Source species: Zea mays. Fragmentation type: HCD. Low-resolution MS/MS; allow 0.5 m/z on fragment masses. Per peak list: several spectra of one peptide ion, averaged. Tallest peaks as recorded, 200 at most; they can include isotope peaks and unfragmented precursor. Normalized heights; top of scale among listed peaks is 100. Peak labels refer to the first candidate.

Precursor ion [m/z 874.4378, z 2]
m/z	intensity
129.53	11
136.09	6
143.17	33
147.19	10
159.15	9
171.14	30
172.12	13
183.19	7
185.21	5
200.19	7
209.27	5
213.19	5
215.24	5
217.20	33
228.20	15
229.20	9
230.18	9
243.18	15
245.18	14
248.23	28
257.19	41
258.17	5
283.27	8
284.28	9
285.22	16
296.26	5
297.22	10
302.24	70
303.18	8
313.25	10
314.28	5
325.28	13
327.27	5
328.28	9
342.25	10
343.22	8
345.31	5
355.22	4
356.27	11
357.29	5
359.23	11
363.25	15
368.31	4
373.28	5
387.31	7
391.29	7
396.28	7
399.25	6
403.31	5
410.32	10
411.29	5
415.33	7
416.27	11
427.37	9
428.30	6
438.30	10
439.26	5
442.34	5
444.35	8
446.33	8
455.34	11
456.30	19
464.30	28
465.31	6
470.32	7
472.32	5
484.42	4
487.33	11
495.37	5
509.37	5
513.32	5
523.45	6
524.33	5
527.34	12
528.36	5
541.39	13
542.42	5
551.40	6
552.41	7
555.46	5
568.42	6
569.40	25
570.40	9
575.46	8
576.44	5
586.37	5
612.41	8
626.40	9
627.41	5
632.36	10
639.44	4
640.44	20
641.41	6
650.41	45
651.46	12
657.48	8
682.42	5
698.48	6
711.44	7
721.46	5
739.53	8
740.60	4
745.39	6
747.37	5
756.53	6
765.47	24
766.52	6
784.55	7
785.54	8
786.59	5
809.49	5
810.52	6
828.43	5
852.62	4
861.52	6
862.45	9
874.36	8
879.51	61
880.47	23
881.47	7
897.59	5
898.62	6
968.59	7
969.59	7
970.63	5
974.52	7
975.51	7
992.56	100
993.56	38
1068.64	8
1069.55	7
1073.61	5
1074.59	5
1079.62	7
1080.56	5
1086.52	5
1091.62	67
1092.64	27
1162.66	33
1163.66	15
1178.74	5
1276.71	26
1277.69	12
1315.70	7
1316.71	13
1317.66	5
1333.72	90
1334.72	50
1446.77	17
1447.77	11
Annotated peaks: a2 143.17; y1 147.19; immonium W 159.15; b2 171.14; y2 248.23; b3-H2O 284.28; b3 302.24; y3-H2O 345.31; y3 363.25; a4 387.31; b4 415.33; a5 444.35; y4-H2O 446.33; y4 464.30; y4 iso1 465.31; b5 472.32; b6-H2O 568.42; b6-NH3 569.40; b6-NH3 iso1 570.40; b6 586.37; y5-H2O 632.36; b7-H2O 639.44; b7-NH3 640.44; b7-NH3 iso1 641.41; y5 650.41; y5 iso1 651.46; b7 657.48; b8-NH3 739.53; b8-NH3 iso1 740.60; y6-H2O 747.37; b8 756.53; y6 765.47; y6 iso1 766.52; b9-NH3 852.62; y7-H2O 861.52; y7-NH3 862.45; y7 879.51; y7 iso1 880.47; y8-H2O 974.52; y8-NH3 975.51; y8 992.56; y8 iso1 993.56; y9-H2O 1073.61; y9 1091.62; y9 iso1 1092.64; y10 1162.66; y10 iso1 1163.66; y11 1276.71; y11 iso1 1277.69; y12-H2O 1315.70; y12-NH3 1316.71; y12-NH3 iso1 1317.66; y12 1333.72; y12 iso1 1334.72; y13 1446.77; y13 iso1 1447.77
Peptide call: GIMIGNAVINDWTDTK
Match probability: 99%
Theoretical neutral mass: 1746.8611 Da; Cleavages seen: 14 of 15